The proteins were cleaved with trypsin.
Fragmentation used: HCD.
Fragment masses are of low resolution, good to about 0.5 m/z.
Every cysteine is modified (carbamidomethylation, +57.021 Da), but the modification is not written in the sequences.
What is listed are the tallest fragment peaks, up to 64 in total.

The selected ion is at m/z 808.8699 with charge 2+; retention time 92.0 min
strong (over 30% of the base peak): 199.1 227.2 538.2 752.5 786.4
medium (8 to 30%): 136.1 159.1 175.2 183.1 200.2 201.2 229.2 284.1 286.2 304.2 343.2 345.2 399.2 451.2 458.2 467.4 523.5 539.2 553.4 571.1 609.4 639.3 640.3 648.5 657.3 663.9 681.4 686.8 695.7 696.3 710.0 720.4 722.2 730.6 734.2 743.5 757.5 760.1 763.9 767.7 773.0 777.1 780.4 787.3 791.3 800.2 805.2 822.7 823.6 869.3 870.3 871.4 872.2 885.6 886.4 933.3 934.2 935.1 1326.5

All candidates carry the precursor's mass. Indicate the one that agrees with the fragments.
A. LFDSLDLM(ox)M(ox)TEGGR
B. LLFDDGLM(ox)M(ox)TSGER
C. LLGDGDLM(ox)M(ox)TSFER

C.

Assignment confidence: 0.99
Explained peaks: 175.2 (y1), 304.2 (y2), 451.2 (y3), 538.2 (y4), 639.3 (y5), 786.4 (y6), 933.3 (y7), 467.4 (y7++), 752.5 (y13++), 227.2 (b2), 284.1 (b3), 399.2 (b4), 571.1 (b6), 199.1 (a2), 539.2 (y4 isotope), 640.3 (y5 isotope), 787.3 (y6 isotope), 934.2 (y7 isotope)